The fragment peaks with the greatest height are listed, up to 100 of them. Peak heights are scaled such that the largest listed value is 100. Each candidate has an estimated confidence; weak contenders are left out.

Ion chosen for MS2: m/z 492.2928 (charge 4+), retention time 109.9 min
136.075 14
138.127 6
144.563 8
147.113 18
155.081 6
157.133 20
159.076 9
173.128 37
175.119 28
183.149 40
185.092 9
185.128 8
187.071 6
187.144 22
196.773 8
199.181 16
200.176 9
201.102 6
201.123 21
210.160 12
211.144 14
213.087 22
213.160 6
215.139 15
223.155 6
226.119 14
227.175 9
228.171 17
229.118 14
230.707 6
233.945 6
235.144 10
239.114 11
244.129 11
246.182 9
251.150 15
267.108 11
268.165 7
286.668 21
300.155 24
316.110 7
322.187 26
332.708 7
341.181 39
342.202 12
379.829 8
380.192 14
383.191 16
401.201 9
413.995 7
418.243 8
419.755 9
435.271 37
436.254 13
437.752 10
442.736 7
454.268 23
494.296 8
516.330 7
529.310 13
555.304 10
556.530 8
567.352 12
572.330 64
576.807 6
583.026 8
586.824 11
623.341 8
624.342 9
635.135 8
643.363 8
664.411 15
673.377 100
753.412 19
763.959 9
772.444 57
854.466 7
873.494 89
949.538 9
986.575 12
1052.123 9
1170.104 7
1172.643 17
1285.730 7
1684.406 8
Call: KVPDKLLDALTVTHLFR, probability 99%
Mods: none; Chemical formula: C91H152N24O24; Matched intensity: 70%; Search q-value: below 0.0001; Protein match: Proteasome subunit alpha type (PSMA6, A0A8C4IBB1); Residues: 55-71; Precursor neutral mass: 1965.142 Da; Residues whose order the peaks leave open: K1-V2, P3-D4, K5-L6
Ion assignments: {"673.377": "y5", "873.494": "y7", "572.330": "y4", "772.444": "y6", "341.181": "int. PDK", "173.128": "int. TV-CO", "435.271": "y3", "175.119": "y1", "322.187": "y2", "300.155": "int. LDA", "454.268": "int. PDKL", "187.144": "int. LT-CO", "213.087": "int. PD", "286.668": "y4 2+", "201.123": "int. TV", "157.133": "int. AL-CO", "1172.643": "y10", "228.171": "b2", "199.181": "int. LL-CO", "251.150": "int. HL", "215.139": "int. LT", "229.118": "int. LD", "211.144": "b2-NH3", "529.310": "y9 2+", "210.160": "b2-H2O", "342.202": "int. LLD", "986.575": "y8", "567.352": "int. PDKLL", "586.824": "y10 2+", "239.114": "int. TH", "244.129": "int. DK", "555.304": "y4-NH3", "200.176": "a2", "227.175": "int. LL", "401.201": "int. DALT", "185.092": "int. PD-CO", "763.959": "y13 2+", "159.076": "int. DA-CO", "418.243": "y3-NH3", "643.363": "y11 2+", "185.128": "int. AL", "1285.730": "y11", "332.708": "b6-NH3 2+", "223.155": "int. HL-CO", "187.071": "int. DA"}

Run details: The sample comes from Dicentrarchus labrax. Recorded for this sample: material: liver; time: 85 days of feeding. Protease for the digest: trypsin. The peptides were measured on Q Exactive.